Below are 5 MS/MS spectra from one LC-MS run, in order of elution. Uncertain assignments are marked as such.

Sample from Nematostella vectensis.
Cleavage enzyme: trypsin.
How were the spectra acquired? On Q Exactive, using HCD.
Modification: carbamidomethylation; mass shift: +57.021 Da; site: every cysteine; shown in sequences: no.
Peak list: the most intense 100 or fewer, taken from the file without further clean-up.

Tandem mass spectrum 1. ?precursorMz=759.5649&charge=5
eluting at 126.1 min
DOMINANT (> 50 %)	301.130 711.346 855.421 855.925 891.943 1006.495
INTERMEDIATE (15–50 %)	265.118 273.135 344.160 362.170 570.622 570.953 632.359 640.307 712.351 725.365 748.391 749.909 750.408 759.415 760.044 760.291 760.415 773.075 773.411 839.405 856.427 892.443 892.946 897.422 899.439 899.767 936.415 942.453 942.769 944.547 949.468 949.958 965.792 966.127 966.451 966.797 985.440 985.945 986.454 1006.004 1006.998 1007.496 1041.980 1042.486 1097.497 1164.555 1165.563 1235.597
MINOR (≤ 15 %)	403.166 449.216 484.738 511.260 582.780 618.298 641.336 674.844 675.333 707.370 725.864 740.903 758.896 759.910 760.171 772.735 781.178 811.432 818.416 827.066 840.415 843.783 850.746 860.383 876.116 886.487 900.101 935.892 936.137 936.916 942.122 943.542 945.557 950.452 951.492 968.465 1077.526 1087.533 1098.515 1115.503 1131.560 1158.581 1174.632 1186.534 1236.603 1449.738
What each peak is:
* 711.35 = b(6)
* 1006.50 = y(9)
* 301.13 = b(2)
* 855.42 = y(16)^2
* 855.93 = y(16)^2+i
* 640.31 = b(5)
* 1007.50 = y(9)+i
* 986.45 = b(17)^2+2i
* 712.35 = b(6)+i
* 1097.50 = b(9)
* 1235.60 = y(12)
* 1164.56 = y(11)
* 725.37 = y(14)^2
* 949.47 = y(8)
* 265.12 = internal YT
* 966.13 = y(27)^3+i
* 344.16 = internal PYT-H2O
* 856.43 = y(16)^2+2i
* 570.95 = y(16)^3+i
* 1042.49 = b(18)^2+i
* 985.44 = b(17)^2
* 362.17 = internal PYT
* 897.42 = b(7)
* 985.95 = b(17)^2+i
* 942.45 = y(26)^3+i
* 965.79 = y(27)^3
* 273.14 = a(2)
* 632.36 = y(5)
* 1041.98 = b(18)^2
* 570.62 = y(16)^3
* 1165.56 = y(11)+i
* 935.89 = b(16)^2
* 449.22 = b(7)^2
* 674.84 = y(13)^2
* 511.26 = b(4)
* 725.86 = y(14)^2+i
* 1236.60 = y(12)+i
* 484.74 = b(8)^2
* 818.42 = y(7)
* 942.12 = y(26)^3
* 582.78 = y(11)^2
* 1077.53 = y(10)
* 618.30 = y(12)^2
* 641.34 = y(18)^3
* 968.47 = b(8)
* 1449.74 = y(14)
Peptide: HYPIEAWAEFASEHSDVLPYTIASAGMADKDLEK via the M+2 peak
Chance of being right: 0.99
Modified residues: none
Observed mass: 3792.788 Da (M+2 peak)
Order not fixed by the main ion series: H1-Y2, P3-I4, F10-D16, P19-Y20, A28-D29, K30-K34

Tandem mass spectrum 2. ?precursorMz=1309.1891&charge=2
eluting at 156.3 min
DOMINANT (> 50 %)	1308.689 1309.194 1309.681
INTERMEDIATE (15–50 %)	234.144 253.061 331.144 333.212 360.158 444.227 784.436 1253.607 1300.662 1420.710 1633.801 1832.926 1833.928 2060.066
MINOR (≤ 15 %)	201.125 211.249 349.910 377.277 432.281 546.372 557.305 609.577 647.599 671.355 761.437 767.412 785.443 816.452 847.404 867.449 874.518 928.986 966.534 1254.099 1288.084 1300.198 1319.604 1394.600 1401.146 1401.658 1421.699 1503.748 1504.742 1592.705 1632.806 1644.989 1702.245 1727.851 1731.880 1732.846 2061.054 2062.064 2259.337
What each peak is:
* 331.14 = b(3)
* 1832.93 = y(16)
* 444.23 = b(4)
* 784.44 = b(7)
* 333.21 = y(3)
* 1633.80 = y(14)+i
* 1833.93 = y(16)+i
* 234.14 = y(2)
* 2060.07 = y(18)
* 1632.81 = y(14)
* 2061.05 = y(18)+i
* 761.44 = y(7)
* 432.28 = y(4)
* 1731.88 = y(15)
* 966.53 = b(9)-H2O
* 1503.75 = y(13)
* 2062.06 = y(18)+2i
* 767.41 = b(7)-NH3
* 557.31 = b(5)
* 785.44 = b(7)+i
* 671.36 = b(6)
* 201.13 = internal TV
* 1504.74 = y(13)+i
* 874.52 = y(8)
Peptide: MAQLLNLTVEESEHFLSELVVSK via the M+1 peak
Chance of being right: 0.99
Modified residues: none
Observed mass: 2616.364 Da (M+1 peak)
Order not fixed by the main ion series: M1-Q3, E11-F15, S17-L19, S22-K23

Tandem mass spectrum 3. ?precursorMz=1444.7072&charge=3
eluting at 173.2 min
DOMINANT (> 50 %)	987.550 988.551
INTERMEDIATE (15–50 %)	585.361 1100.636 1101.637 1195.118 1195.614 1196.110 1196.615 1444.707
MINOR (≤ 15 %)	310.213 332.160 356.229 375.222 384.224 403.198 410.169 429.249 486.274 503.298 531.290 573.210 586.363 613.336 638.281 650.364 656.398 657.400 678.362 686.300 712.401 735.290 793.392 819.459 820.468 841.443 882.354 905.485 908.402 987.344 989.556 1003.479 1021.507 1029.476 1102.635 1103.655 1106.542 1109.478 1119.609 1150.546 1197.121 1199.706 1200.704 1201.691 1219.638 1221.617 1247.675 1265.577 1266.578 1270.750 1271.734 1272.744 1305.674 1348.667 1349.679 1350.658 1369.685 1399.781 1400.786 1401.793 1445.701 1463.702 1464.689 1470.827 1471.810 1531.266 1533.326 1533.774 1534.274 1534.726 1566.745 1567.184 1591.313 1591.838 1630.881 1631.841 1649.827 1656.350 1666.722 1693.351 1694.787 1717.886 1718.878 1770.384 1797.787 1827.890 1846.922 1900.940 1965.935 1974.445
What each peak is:
* 987.55 = y(9)
* 988.55 = y(9)+i
* 585.36 = y(5)
* 1100.64 = y(10)
* 1101.64 = y(10)+i
* 656.40 = y(6)
* 989.56 = y(9)+2i
* 1199.71 = y(11)
* 1270.75 = y(12)
* 586.36 = y(5)+i
* 1265.58 = b(12)
* 1399.78 = y(13)
* 1533.77 = y(27)^2
* 1718.88 = y(16)+i
* 1534.27 = y(27)^2+i
* 1200.70 = y(11)+i
* 1400.79 = y(13)+i
* 1717.89 = y(16)
* 1102.64 = y(10)+2i
* 819.46 = y(7)
* 1470.83 = y(14)
* 503.30 = a(6)
* 1266.58 = b(12)+i
* 375.22 = y(3)
* 356.23 = a(5)
* 650.36 = a(7)
* 1630.88 = y(15)
* 1150.55 = b(11)
* 531.29 = b(6)
* 1900.94 = y(33)^2
* 613.34 = internal PAYAPI
* 1021.51 = b(10)
* 310.21 = internal VIP
* 1974.45 = y(34)^2
* 657.40 = y(6)+i
* 1846.92 = y(17)
* 384.22 = b(5)
* 793.39 = b(8)
* 1401.79 = y(13)+2i
* 908.40 = b(9)
* 403.20 = internal PAYA
* 1591.31 = y(28)^2
* 1003.48 = b(10)-H2O
* 678.36 = b(7)
* 410.17 = internal FFD
* 332.16 = internal PAY
* 1965.94 = y(34)-NH3^2
* 1305.67 = y(23)^2
* 820.47 = y(7)+i
Peptide: GVGGIFFDDLEDPTEEKLFN(+0.98)FLESCAEAVIPAYAPIVEK via the M+1 peak
Chance of being right: 0.90
Modified residues: deamidation on N20
Observed mass: 4331.100 Da (M+1 peak)
Order not fixed by the main ion series: G1-I5, P13-E16, K17-L22, P31-A32, P35-I36, V37-K39

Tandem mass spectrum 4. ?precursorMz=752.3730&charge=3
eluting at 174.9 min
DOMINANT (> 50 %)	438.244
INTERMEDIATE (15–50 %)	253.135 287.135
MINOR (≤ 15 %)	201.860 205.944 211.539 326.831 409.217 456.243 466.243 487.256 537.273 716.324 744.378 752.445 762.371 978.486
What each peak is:
* 287.14 = b(3)
* 537.27 = y(5)
* 466.24 = y(4)
* 487.26 = b(5)
* 744.38 = b(8)
* 978.49 = y(9)
* 409.22 = y(3)
Peptide: (+43.01)-SVGVTVASSVMSEAEQLAGSFR
Chance of being right: 0.40
Observed mass: 2254.097 Da

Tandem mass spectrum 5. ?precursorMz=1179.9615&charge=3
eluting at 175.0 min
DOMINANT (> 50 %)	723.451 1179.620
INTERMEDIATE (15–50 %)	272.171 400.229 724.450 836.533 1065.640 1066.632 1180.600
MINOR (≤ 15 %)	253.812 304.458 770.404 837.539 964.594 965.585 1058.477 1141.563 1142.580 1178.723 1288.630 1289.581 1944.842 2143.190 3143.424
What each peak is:
* 723.45 = y(6)
* 836.53 = y(7)
* 272.17 = y(2)
* 724.45 = y(6)+i
* 400.23 = y(3)
* 1065.64 = y(9)
* 770.40 = b(7)
* 964.59 = y(8)
* 1288.63 = b(11)
* 1141.56 = b(10)
* 837.54 = y(7)+i
Peptide: QSNIVEVLEEFPSVNVEAEMLLTQLPLLQPR via the M+2 peak
Chance of being right: 0.80
Not ruled out: QSNIVEVLEEFPSVN(+0.98)VEAEMLLTQLPLLQPR via the M+1 peak, probability 0.10
Either deamidation, or the instrument picked a heavier isotope.
Observed mass: 3536.863 Da (M+2 peak)